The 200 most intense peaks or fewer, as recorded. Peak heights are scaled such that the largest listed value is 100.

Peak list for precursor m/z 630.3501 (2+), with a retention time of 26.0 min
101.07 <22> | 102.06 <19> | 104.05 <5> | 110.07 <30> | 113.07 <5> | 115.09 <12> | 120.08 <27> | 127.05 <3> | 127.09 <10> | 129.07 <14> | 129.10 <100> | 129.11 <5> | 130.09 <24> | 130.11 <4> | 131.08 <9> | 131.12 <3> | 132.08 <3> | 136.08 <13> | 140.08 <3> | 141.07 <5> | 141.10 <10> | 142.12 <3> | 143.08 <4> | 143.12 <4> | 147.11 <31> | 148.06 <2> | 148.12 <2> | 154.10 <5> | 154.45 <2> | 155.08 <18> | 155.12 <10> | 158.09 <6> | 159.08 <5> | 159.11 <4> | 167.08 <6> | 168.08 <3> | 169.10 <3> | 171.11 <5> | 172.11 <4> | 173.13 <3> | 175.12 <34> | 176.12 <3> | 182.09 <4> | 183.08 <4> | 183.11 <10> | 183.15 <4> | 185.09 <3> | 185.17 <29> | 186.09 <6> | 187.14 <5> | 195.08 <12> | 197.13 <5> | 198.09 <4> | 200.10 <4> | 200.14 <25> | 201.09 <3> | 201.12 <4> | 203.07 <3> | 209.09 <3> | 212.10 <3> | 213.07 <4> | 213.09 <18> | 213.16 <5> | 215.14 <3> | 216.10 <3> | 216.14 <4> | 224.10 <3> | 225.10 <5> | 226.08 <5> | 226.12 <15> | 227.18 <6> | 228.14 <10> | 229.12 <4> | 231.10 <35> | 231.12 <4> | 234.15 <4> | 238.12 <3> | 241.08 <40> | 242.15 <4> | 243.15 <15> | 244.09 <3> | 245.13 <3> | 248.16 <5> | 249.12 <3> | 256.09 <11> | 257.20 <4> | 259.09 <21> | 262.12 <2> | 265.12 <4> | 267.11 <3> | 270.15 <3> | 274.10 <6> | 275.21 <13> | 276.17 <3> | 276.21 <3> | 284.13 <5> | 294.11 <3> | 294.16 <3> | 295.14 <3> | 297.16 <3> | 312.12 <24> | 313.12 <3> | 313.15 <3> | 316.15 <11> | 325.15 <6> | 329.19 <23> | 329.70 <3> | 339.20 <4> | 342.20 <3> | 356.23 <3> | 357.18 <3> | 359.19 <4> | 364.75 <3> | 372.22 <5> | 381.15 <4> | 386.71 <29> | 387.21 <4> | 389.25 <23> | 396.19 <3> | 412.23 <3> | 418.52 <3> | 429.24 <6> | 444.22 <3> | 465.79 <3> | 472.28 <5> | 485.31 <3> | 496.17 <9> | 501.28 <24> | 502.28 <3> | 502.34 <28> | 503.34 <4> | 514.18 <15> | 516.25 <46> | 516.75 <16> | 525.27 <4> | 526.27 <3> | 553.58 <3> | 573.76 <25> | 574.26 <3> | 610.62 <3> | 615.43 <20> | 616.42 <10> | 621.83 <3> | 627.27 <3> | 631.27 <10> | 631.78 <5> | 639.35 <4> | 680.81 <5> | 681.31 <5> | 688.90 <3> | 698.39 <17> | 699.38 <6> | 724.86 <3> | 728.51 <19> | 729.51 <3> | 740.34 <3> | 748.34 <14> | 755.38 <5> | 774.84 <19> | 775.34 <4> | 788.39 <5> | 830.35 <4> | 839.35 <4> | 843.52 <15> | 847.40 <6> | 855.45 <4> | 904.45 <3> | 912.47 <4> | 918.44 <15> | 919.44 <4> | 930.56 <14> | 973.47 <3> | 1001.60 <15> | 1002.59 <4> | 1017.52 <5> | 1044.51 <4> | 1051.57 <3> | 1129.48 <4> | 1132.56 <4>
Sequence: EEASDLLLNKK - fair, 80% / EEASN[+0.9840]ILLNKK - speculative, 10%
The evidence is split between these peptides.
Neutral mass: 1258.686 Da
What each peak is (first sequence): y(1) 147.11; y(2) 275.21; y(3) 389.25; y(4) 502.34; y(5) 615.43; y(6) 728.51; y(6) 2+ 364.75; y(7) 843.52; y(8) 930.56; y(8) 2+ 465.79; y(9) 1001.60; b(2) 259.09; y(1)-H2O 129.10; y(1)-NH3 130.09; y(2)-H2O 257.20; y(3)-NH3 372.22; y(4)-NH3 485.31; b(2)-H2O 241.08; b(3)-H2O 312.12; b(5)-H2O 514.18; b(6)-H2O 627.27; b(7)-H2O 740.34; a(1) 102.06; a(2) 231.10; parent-NH3 2+ 621.83; int ASD-H2O 256.09; int ASD 274.10; int SDL 316.15; int DLL 342.20; int LNK 356.23; int SDLL 429.24; y(1)-H2O isotope 130.11; y(1) isotope 148.12; y(2) isotope 276.21; y(6) isotope 729.51

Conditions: Sample species: Homo sapiens. Sample details: strain: HUVEC (primary human umbilical vein endothelial cells); material: endothelial cells; extract: cytoplasmic protein fraction; treatment: untreated control; method: Q Exactive, data-dependent acquisition, label-free. The digestion used trypsin. Fragmentation was done with HCD.